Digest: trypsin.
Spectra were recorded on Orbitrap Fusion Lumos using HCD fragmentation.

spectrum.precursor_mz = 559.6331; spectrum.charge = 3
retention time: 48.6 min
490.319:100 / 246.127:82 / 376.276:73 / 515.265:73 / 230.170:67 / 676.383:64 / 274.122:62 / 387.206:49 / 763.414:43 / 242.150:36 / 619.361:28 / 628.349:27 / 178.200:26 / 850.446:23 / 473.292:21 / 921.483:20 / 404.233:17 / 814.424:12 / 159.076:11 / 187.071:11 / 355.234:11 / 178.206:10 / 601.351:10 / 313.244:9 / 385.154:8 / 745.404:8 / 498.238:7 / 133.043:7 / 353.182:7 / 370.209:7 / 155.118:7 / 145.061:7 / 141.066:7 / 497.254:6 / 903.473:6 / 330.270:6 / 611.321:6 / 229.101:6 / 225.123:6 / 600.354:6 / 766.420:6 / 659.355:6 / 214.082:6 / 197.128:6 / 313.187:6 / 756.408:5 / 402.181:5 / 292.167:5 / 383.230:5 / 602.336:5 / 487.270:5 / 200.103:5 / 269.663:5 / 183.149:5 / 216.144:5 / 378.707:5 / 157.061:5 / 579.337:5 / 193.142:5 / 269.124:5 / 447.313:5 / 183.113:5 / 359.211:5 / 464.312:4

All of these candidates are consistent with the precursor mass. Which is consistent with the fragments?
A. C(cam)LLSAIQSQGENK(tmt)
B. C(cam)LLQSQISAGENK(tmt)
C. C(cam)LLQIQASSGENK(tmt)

C, namely C(cam)LLQIQASSGENK(tmt). Count of matched b and y ions: 7 for A, 7 for B and 12 for C.

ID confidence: 99%
What each peak is: 376.276 y(1); 490.319 y(2); 619.361 y(3); 676.383 y(4); 763.414 y(5); 850.446 y(6); 921.483 y(7); 274.122 b(2); 387.206 b(3); 515.265 b(4); 628.349 b(5); 756.408 b(6); 473.292 y(2)-NH3; 601.351 y(3)-H2O; 602.336 y(3)-NH3; 659.355 y(4)-NH3; 745.404 y(5)-H2O; 903.473 y(7)-H2O; 497.254 b(4)-H2O; 498.238 b(4)-NH3; 611.321 b(5)-NH3; 133.043 a(1); 246.127 a(2); 359.211 a(3); 487.270 a(4); 600.354 a(5); 141.066 AS-H2O internal; 145.061 SG internal; 159.076 AS internal; 187.071 GE internal; 200.103 QA internal; 242.150 LQ internal; 313.187 IQA internal; 355.234 LLQ internal; 370.209 QIQ internal; 230.170 tag ion